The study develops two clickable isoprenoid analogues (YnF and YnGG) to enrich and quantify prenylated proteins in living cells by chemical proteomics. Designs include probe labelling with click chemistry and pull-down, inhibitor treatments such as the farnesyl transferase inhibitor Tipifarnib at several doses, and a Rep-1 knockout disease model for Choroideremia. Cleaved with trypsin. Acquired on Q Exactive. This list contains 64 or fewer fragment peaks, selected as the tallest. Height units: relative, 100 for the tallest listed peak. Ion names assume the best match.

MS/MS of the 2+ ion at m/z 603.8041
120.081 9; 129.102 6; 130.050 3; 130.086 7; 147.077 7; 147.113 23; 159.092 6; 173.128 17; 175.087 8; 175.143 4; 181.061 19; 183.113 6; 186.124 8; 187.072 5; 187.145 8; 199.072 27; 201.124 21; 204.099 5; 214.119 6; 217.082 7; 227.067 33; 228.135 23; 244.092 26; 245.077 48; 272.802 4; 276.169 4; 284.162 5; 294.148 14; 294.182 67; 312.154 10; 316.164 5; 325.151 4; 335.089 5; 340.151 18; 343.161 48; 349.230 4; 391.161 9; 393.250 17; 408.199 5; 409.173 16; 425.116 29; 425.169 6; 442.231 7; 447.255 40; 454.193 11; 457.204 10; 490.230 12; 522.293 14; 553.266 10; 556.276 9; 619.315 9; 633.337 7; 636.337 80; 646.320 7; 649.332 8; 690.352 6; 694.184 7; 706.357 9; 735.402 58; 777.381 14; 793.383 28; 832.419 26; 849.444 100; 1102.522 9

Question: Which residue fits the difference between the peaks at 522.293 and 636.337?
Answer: The spacing of 114.044 matches asparagine (N), whose residue mass is 114.043.

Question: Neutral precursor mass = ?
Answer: Applying (m/z − 1.00728) × 2 yields 1205.594 Da.

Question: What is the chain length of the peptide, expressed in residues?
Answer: 10 residues long.

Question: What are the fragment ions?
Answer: y1 = 147.113, y2 = 294.182, y3 = 393.250, y4 = 522.293, y5 = 636.337, y6 = 735.402, y7 = 849.444, b2 = 245.077, y1-H2O = 129.102, y1-NH3 = 130.086, y2-H2O = 276.169, y5-NH3 = 619.315, y7-NH3 = 832.419, b2-H2O = 227.067, b3-H2O = 340.151, b4-H2O = 454.193, b5-H2O = 553.266, a2 = 217.082, int NV-CO = 186.124, int NV = 214.119, int LN = 228.135, int NE = 244.092, int DLN = 343.161, int DLNV = 442.231, int NVNE = 457.204, int NEVF = 490.230, imm. F = 120.081

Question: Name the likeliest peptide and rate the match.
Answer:
1) EDLNVNEVFK [99%]